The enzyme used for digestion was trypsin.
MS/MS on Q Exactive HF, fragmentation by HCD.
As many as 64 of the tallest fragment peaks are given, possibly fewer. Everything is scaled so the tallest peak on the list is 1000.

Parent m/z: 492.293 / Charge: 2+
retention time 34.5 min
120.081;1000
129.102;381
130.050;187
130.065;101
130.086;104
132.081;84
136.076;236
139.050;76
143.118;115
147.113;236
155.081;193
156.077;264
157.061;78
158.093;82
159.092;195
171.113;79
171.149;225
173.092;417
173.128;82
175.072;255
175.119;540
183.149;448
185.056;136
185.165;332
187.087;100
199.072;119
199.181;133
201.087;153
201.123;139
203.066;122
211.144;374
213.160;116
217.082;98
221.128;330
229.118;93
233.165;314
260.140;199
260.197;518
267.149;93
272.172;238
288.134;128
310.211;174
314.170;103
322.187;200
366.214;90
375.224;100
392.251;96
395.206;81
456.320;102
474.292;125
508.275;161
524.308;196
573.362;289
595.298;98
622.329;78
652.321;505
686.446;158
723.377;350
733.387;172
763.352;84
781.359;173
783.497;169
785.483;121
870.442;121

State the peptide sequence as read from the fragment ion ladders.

The 2+ precursor at m/z 492.293 corresponds to a neutral mass of 982.571 Da.

The y-ion series, read from the C-terminus, with a start of 19.018 (water plus a proton):
y1 147.113: +128.095 = K
y2 260.197: +113.084 = L/I
y3 375.224: +115.027 = D
y4 474.292: +99.068 = V
y5 573.362: +99.070 = V
y6 686.446: +113.084 = L/I
y7 783.497: +97.051 = P
MH+ - last y ion: 200.08 = a gap (could be A + E, or C + P, in either order)

So far the sequence reads {200.08}PLVVDLK, with masses in place of the unread parts. L = Leu or Ile.

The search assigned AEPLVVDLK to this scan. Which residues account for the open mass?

AE accounts for the 200.08 gap (calc. 200.080).
The whole peptide comes to 982.570 Da, against 982.571 measured.

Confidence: 0.99
Explained peaks: 129.102 y1-H2O; 130.086 y1-NH3; 147.113 y1; 173.092 a2; 201.087 b2; 260.197 y2; 375.224 y3; 392.251 y7^2+; 474.292 y4; 573.362 y5; 686.446 y6; 783.497 y7